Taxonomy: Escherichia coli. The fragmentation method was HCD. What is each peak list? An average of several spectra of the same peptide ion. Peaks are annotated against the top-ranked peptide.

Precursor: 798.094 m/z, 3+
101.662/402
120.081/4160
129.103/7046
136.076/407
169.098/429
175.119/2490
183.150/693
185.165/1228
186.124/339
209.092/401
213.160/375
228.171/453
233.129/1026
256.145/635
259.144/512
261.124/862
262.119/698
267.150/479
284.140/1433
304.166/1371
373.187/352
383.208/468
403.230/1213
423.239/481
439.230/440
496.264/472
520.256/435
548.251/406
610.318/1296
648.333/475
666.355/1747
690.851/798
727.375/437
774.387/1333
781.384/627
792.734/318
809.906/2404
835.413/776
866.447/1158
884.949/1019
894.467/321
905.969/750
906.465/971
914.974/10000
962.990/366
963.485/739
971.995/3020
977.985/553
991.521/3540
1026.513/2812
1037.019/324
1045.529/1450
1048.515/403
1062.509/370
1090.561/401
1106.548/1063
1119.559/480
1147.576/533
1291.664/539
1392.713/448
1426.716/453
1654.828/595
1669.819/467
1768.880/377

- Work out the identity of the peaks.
  136.076: imm. Y; 175.119: y1; 185.165: a2; 213.160: b2; 383.208: internal PWV; 439.230: y3; 496.264: y8 2+; 666.355: y5; 727.375: y19 3+; 781.384: y6; 835.413: y15 2+; 884.949: y16 2+; 894.467: y7; 977.985: y17 2+; 991.521: y8; 1026.513: y18 2+; 1090.561: y19 2+; 1106.548: y9; 1291.664: y11; 1392.713: y12; 1669.819: y15; 1768.880: y16

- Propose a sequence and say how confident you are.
  LVKPWVGGYTGKDPLDNIYTR [confident]